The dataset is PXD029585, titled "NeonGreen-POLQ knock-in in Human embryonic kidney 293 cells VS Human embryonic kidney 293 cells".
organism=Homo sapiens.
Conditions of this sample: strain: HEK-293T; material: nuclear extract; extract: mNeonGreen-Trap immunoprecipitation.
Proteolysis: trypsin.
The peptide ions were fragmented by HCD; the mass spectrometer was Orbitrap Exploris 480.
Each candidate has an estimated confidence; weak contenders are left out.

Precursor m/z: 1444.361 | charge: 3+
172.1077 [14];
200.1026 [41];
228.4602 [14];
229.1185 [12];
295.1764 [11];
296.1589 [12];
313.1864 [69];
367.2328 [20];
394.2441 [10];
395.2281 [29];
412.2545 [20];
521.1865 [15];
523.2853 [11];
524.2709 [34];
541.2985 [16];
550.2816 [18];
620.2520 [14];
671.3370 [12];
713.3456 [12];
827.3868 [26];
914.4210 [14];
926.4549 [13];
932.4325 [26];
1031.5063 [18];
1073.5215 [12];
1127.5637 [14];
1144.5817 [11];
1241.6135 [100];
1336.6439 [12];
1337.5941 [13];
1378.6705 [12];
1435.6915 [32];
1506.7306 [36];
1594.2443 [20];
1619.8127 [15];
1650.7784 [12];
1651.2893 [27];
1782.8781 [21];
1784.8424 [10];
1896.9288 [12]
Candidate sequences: {"QALVEFEDVLGACNAVNYAADNQIYIAGHPAFVNYSTSQK": "99%"}
Mods: none | Formula: C193H288N50O62S | Backbone bonds with an ion: 20 of 39 | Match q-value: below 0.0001 | From protein: Heterogeneous nuclear ribonucleoprotein L (HNRNPL, P14866) | Neutral mass: 4330.061 Da
Fragment ions: 550.2816 = y(5), 713.3456 = y(6) +Y, 827.3868 = y(7) +N, 926.4549 = y(8) +V, 1073.5215 = y(9) +F, 1241.6135 = y(11) +PA, 1378.6705 = y(12) +H, 1435.6915 = y(13) +G, 1506.7306 = y(14) +A, 1619.8127 = y(15) +I, 1782.8781 = y(16) +Y, 1336.6439 = y(24)++, 1650.7784 = y(31)++, 200.1026 = b(2) +QA, 313.1864 = b(3) +L, 412.2545 = b(4) +V, 541.2985 = b(5) +E, 932.4325 = b(8) +FED, 1031.5063 = b(9) +V, 1144.5817 = b(10) +L, 1594.2443 = b(30)++, 295.1764 = b(3)-H2O, 296.1589 = b(3)-NH3, 394.2441 = b(4)-H2O, 395.2281 = b(4)-NH3, 523.2853 = b(5)-H2O, 524.2709 = b(5)-NH3, 671.3370 = b(6)-NH3, 914.4210 = b(8)-H2O, 1127.5637 = b(10)-NH3, 172.1077 = a(2), 229.1185 = int VE, 521.1865 = int EFED, 1651.2893 = y(31)++ isotope